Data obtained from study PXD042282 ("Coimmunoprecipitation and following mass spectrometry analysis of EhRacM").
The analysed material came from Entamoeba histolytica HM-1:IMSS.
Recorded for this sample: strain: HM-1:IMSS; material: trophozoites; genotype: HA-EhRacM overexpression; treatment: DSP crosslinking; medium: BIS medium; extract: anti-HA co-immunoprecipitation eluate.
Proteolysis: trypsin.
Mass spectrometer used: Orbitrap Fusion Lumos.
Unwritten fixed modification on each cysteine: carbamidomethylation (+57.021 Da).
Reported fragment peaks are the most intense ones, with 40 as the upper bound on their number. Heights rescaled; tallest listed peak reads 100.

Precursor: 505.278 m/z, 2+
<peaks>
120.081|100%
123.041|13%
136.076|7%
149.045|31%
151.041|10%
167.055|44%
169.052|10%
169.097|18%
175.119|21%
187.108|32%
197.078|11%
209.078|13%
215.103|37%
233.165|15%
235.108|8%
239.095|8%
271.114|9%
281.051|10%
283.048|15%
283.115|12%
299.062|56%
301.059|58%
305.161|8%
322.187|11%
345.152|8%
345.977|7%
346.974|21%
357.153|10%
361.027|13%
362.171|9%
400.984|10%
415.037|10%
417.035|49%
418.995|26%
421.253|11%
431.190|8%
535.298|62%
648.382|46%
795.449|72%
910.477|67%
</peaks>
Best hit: VDFLNVFR
P(correct): 0.99
Mods: none; Formula: C48H72N12O12; Calculated monoisotopic mass: 1008.5393 Da; From protein: EF-hand domain-containing protein (EHI_106260, B1N3J3); Residues: 913-920; Measured neutral mass: 1008.541 Da; Residues the ladder does not order: none
Labelled peaks: y1 = 175.12, y2 = 322.19, y3 = 421.25, y4 = 535.30, y5 = 648.38, y6 = 795.45, y7 = 910.48, b2 = 215.10, b3 = 362.17, y2-NH3 = 305.16, a2 = 187.11, Imm-F = 120.08